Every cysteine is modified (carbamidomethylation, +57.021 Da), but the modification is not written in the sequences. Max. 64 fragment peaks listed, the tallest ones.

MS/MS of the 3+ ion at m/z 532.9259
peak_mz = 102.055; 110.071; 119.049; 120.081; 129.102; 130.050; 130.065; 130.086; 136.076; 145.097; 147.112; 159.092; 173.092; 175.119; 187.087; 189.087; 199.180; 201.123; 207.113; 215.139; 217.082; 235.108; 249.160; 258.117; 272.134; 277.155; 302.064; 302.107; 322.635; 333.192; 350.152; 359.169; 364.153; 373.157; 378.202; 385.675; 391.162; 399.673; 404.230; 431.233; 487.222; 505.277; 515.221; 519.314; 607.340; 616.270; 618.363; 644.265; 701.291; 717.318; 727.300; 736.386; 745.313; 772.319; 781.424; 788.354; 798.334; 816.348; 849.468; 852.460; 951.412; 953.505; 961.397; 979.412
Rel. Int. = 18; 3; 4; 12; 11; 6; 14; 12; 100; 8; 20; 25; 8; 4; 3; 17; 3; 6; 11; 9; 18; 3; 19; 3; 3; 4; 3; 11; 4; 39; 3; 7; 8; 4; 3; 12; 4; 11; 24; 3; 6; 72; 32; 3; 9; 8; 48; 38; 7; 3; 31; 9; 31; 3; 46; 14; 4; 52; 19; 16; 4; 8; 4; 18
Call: DRNEETAYLTAWK
Reliability: 0.99
Elemental formula: C70H105N19O24; Theoretical neutral mass: 1595.7580 Da; Error: -1.3 ppm; Intensity explained: 82%; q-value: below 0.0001; Order not fixed by the main ion series: D1-R2, N3-E4
Fragment annotation: 102.055 [E immonium], 129.102 [y1-H2O], 130.086 [y1-NH3], 136.076 [Y immonium], 145.097 [int TA-CO], 147.112 [y1], 159.092 [W immonium], 173.092 [int TA], 207.113 [int AY-CO], 215.139 [int LT], 235.108 [int AY], 249.160 [int YL-CO], 258.117 [b4²⁺], 272.134 [b2], 277.155 [int YL], 322.635 [b5²⁺], 333.192 [y2], 359.169 [int TAW], 364.153 [b6-H2O²⁺], 373.157 [b6²⁺], 378.202 [int YLT], 399.673 [b7-H2O²⁺], 404.230 [y3], 487.222 [a4], 505.277 [y4], 515.221 [b4], 616.270 [a5], 618.363 [y5], 644.265 [b5], 717.318 [b12-NH3²⁺], 727.300 [b6-H2O], 745.313 [b6], 781.424 [y6], 788.354 [a7], 798.334 [b7-H2O], 816.348 [b7], 852.460 [y7], 951.412 [a8], 953.505 [y8], 961.397 [b8-H2O], 979.412 [b8]

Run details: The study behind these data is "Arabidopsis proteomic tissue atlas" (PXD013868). Sample source (organism): Arabidopsis thaliana. Sample details: strain: Columbia-0; genotype: wild type. Protein cleavage by trypsin. For these measurements the instrument was Q Exactive HF and fragmentation was done by HCD.